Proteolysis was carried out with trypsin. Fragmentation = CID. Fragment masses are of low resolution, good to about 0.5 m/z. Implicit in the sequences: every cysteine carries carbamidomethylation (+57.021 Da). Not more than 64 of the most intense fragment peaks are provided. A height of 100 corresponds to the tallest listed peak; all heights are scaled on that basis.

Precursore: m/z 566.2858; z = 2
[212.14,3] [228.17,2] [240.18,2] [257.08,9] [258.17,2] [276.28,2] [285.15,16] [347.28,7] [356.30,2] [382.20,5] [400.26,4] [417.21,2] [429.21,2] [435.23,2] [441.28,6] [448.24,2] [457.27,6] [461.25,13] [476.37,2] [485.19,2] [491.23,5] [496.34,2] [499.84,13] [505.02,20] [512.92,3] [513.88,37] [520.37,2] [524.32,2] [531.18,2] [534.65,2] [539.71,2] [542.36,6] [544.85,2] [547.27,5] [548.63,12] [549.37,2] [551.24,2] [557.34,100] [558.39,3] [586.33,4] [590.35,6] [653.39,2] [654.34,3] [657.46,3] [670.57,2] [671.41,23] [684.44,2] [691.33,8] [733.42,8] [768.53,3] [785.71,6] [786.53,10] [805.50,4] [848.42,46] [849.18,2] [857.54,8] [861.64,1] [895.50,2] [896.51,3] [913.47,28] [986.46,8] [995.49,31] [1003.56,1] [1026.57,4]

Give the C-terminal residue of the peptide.
Residue: serine (S).

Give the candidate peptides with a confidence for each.
INVNTENQIS (0.99)

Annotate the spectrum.
* 557.34 = precursor-H2O++
* 913.47 = b8+
* 671.41 = b6+
* 461.25 = y4+
* 691.33 = y6+
* 347.28 = y3+
* 441.28 = b4+
* 590.35 = y5+
* 542.36 = b5+
* 1026.57 = b9+
* 805.50 = y7+
* 896.51 = b8-NH3+
* 654.34 = b6-NH3+
* 895.50 = b8-H2O+
* 524.32 = b5-H2O+
* 653.39 = b6-H2O+
* 228.17 = b2+

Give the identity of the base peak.
m/z 557.34 is precursor-H2O++: the whole peptide after loss of water.

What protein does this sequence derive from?
Probable fructose-bisphosphate aldolase (fbaA, P13243), residues 230 to 239.